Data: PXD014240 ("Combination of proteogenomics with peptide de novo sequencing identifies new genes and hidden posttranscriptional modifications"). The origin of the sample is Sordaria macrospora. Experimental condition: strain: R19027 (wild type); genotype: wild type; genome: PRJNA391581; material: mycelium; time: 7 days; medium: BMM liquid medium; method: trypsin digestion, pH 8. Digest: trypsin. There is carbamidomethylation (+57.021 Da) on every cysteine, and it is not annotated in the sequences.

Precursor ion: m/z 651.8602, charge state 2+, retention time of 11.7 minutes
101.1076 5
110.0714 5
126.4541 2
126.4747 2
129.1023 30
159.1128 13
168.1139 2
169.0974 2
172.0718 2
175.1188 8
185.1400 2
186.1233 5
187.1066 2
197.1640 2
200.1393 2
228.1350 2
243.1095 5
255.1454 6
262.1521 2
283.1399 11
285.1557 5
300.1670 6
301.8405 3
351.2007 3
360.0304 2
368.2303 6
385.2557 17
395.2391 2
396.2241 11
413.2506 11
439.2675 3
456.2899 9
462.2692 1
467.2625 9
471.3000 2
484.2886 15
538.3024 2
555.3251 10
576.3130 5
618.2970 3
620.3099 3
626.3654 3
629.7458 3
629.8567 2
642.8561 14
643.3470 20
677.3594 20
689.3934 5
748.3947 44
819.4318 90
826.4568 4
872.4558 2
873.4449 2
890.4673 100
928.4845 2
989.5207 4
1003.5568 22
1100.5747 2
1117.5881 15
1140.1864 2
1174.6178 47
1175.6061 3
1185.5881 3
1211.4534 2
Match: KGNLAAATNSLSR (confident, 99%)
Calculated monoisotopic mass: 1301.7052 Da
Precursor mass error: +0.5 ppm
Cleavages seen: 12 of 12
Protein: Major facilitator superfamily (MFS) profile domain-containing protein (SMACR_06024, A0A8S8ZBG8)
Location: 238-250
Species: Sordaria macrospora
Neutral mass: 1301.706 Da
Residues whose order the peaks leave open: none
What each peak is: 101.1076: a1, 168.1139: b2-H2O, 169.0974: b2-NH3, 172.0718: int GN, 175.1188: y1, 186.1233: b2, 200.1393: int NL-CO, 228.1350: int NL, 262.1521: y2, 283.1399: b3-NH3, 285.1557: int GNL, 300.1670: b3, 385.2557: a4, 395.2391: b4-H2O, 396.2241: b4-NH3, 413.2506: b4, 456.2899: a5, 462.2692: y4, 467.2625: b5-NH3, 484.2886: b5, 538.3024: b6-NH3, 555.3251: b6, 576.3130: y5, 626.3654: b7, 642.8561: precursor-H2O++, 643.3470: precursor-NH3++, 677.3594: y6, 748.3947: y7, 819.4318: y8, 872.4558: y9-H2O, 873.4449: y9-NH3, 890.4673: y9, 928.4845: b10, 1003.5568: y10, 1100.5747: y11-NH3, 1117.5881: y11, 1174.6178: y12